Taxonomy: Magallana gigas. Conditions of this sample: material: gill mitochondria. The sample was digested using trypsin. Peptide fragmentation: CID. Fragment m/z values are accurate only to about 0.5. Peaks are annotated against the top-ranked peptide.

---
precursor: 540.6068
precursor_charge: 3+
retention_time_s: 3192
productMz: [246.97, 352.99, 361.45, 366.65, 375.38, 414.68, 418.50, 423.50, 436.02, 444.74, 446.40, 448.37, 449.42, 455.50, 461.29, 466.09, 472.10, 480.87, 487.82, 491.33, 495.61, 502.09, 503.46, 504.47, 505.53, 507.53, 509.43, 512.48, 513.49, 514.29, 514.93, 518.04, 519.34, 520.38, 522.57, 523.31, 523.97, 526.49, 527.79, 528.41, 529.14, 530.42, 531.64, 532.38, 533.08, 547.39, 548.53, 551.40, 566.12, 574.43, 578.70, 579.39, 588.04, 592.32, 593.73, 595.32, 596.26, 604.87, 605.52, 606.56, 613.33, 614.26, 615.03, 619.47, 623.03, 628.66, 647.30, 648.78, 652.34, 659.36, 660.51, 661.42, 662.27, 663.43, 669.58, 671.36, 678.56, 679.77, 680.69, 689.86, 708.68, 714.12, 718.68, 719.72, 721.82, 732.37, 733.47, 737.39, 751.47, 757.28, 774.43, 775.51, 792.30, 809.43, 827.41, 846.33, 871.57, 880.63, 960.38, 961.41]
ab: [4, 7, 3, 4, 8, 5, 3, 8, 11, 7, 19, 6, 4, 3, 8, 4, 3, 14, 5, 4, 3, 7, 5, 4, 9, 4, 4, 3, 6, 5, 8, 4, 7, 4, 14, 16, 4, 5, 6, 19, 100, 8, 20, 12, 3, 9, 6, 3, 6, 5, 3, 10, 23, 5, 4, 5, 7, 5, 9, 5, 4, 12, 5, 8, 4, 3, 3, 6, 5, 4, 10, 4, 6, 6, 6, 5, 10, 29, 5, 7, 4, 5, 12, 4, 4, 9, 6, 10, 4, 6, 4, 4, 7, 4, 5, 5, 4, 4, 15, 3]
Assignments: 375.38 = y3; 436.02 = y8-18^2; 446.40 = y4; 480.87 = b8^2; 528.41 = b9-18^2; 530.42 = y5-17; 547.39 = y5; 588.04 = b10^2; 660.51 = y6; 661.42 = y6 M+1; 678.56 = y12-18^2; 732.37 = b6; 774.43 = y7; 960.38 = b8; 961.41 = b8 M+1
Sequences that fit:
1. VM(+15.99)EQDINNLTASIR (confident)
Modifications: oxidation on M2 | Formula: C66H114N20O25S | Precursor error: +0.1 ppm | Explained intensity: 21% | Neutral mass: 1618.799 Da